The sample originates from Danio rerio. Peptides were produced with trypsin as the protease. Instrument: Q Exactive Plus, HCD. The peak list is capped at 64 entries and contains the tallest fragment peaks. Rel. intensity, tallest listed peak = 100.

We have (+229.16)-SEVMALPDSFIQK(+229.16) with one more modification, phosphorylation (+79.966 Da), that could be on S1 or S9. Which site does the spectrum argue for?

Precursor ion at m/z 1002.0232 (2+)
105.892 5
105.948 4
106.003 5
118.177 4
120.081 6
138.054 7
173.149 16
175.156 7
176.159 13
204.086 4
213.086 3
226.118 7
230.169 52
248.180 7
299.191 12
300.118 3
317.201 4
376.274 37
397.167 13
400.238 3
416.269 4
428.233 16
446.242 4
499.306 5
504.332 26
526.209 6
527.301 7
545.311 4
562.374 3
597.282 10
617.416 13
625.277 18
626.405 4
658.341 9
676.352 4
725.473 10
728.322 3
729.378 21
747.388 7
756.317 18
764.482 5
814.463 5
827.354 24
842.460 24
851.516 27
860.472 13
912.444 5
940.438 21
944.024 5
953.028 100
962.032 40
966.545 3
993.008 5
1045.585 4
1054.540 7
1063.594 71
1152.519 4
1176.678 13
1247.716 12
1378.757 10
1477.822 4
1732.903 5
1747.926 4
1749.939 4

b5 at 827.354, y5 at 851.516 and y7 at 1063.594: consistent with S1, not with S9. (+229.16)-S(+79.97)EVMALPDSFIQK(+229.16), with S1 as the site.

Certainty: confident
Peaks accounted for: 953.03 (parent-98^2) | 1063.59 (y7) | 230.17 (cleaved tag) | 376.27 (y1) | 851.52 (y5) | 504.33 (y2) | 842.46 (b6-98) | 827.35 (b5) | 940.44 (b6) | 729.38 (b5-98) | 625.28 (b3) | 756.32 (b4) | 428.23 (b2-98) | 1176.68 (y8) | 617.42 (y3) | 397.17 (b1) | 1247.72 (y9) | 597.28 (a3) | 1378.76 (y10) | 658.34 (b4-98) | 527.30 (b3-98) | 1054.54 (b8-98) | 120.08 (Imm-F) | 526.21 (b2) | 764.48 (y4) | 993.01 (parent-18^2) | 912.44 (a6) | 1477.82 (y11) | 1045.59 (y7-18) | 1152.52 (b8) | 728.32 (a4) | 300.12 (internal PDS) | 213.09 (internal PD) | 966.55 (y6)